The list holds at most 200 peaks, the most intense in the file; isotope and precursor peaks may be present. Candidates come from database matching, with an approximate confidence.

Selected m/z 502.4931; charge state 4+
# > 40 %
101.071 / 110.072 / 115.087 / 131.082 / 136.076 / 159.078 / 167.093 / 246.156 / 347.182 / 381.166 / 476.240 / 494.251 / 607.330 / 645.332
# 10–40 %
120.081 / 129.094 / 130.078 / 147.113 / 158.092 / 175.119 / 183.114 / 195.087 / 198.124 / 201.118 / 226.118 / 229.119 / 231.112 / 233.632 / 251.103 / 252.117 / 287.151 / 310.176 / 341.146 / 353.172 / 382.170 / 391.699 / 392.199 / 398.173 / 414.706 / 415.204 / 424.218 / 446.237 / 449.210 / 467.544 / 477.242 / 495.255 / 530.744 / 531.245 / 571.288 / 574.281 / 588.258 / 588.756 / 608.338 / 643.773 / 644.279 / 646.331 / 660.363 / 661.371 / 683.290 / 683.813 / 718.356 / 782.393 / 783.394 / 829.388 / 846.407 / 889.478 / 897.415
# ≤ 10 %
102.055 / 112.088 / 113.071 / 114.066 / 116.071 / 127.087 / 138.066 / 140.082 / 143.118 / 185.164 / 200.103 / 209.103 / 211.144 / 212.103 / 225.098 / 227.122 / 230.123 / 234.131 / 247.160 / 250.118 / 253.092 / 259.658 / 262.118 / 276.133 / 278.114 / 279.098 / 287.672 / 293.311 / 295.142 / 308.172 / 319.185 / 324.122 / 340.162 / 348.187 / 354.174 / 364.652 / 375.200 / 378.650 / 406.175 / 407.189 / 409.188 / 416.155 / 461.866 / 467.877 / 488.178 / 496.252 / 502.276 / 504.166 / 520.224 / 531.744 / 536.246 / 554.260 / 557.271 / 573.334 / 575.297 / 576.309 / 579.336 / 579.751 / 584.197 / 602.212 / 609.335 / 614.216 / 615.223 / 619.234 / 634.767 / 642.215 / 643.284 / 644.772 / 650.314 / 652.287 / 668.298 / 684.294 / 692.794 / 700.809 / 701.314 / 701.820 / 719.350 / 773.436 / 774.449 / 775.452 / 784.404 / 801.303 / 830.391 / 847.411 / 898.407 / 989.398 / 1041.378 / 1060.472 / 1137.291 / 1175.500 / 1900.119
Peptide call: H[+57.0215]WILPQDYDHAQAEAR
Confidence: 50%
Other candidates: [+57.0215]-HWILPQDYDHAQAEAR 40%
These differ only in where the modification sits.
Protein match: Reticulocalbin-1 (RCN1, Q15293)
Species: Homo sapiens
Fragment assignments under the best match: imm Q (101.071), imm E (102.055), imm H (110.072), imm R-NH3 (112.088), imm Y (136.076), y1-NH3 (158.092), a1 (167.093), y1 (175.119), int. PQ-CO (198.124), int. AQ (200.103), int. HA (209.103), int. LP (211.144), int. DH-CO (225.098), int. PQ (226.118), int. PQ isotope (227.122), y2 (246.156), y2 isotope (247.160), int. DY-CO (251.103), int. DH (253.092), int. DY (279.098), int. PQD (341.146), a2 (353.172), a2 isotope (354.174), y3 (375.200), b2 (381.166), b2 isotope (382.170), y7++ (391.699), y7++ isotope (392.199), int. YDH (416.155), y4 (446.237), y8++ (449.210), y12+++ (467.544), y12+++ isotope (467.877), b3-H2O (476.240), b3-H2O isotope (477.242), b3 (494.251), b3 isotope (495.255), y9++ (530.744), y9++ isotope (531.245), y9++ 2nd isotope (531.744), y5-NH3 (557.271), a4 (579.336), y10-NH3++ (579.751), y10++ (588.258), y10++ isotope (588.756), b4 (607.330), b4 isotope (608.338), b4 2nd isotope (609.335), int. PQDYD (619.234), y11-H2O++ (643.284), y11-NH3++ (643.773), y11-NH3++ isotope (644.279), y6 (645.332), y6 isotope (646.331), y11++ (652.287), y12++ (700.809), y12++ isotope (701.314), y12++ 2nd isotope (701.820), y7 (782.393), y7 isotope (783.394), y7 2nd isotope (784.404), y8 (897.415), y9 (1060.472), y10 (1175.500)

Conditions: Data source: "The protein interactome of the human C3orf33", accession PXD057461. organism=Homo sapiens. Experimental condition: strain: U2OS; material: cells; genotype: stable expression of 3xFlag-tagged C3orf33; treatment: anti-Flag affinity purification; medium: DMEM high glucose with 10% FBS; extract: anti-Flag bead eluate (3xFlag peptide competition). For digestion, trypsin was used. These spectra were measured on Q Exactive.